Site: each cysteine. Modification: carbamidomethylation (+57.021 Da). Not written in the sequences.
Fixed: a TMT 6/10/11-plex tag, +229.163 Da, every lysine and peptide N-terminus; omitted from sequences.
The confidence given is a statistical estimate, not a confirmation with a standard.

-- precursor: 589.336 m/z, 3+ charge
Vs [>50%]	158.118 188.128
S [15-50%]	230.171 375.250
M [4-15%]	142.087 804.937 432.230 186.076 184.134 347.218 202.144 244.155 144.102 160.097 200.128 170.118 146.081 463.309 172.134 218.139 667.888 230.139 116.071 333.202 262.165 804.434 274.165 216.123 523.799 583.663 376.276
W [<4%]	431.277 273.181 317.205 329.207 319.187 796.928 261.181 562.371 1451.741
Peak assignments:
mz,ion
376.276,y1
463.309,y2
667.888,y7(2+)
317.205,b1
432.230,b2
523.799,b5(2+)
583.663,prec-NH3(3+)
230.171,whole tag
Hits: {"SDKQEEQSK": "90%"}
Mods: only the fixed ones
Calculated mass: 1764.9826 Da
Explained intensity: 15%
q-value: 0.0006
Protein match: Supervillin (Svil, Q8K4L3)
Residues: 147-155
Protein's organism: Mus musculus

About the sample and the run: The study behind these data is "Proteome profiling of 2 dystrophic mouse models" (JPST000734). Species sampled: Mus musculus. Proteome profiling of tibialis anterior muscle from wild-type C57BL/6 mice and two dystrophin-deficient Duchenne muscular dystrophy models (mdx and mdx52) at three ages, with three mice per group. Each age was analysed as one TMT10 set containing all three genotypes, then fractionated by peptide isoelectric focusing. Sample conditions: strain: C57BL/6 background; material: tibialis anterior muscle; health: mixed: healthy and Duchenne muscular dystrophy models; time: 16 weeks of age; multiplexed genotypes: wild type, mdx, mdx52 (3 mice each); fraction: IEF fraction 60. Proteins were cut into peptides with trypsin. Spectra were acquired by HCD fragmentation; the instrument was Q Exactive.